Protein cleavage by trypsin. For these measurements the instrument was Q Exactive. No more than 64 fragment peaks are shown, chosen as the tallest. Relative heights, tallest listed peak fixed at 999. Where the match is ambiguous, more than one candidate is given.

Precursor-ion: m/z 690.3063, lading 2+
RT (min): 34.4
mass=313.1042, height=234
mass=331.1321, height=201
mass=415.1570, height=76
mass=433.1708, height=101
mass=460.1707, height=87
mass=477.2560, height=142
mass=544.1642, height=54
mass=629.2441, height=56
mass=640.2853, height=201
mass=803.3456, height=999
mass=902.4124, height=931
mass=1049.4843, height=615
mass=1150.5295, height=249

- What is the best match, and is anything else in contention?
  DNTFVYM(diox)C(cam)GLK, fairly confident

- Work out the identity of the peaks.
  y(6): 803.3456
y(7): 902.4124
y(8): 1049.4843
y(9): 1150.5295
y(5): 640.2853
y(4): 477.2560

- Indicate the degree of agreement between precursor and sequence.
  With a calculated m/z of 690.3021, the error comes to +6.0 ppm.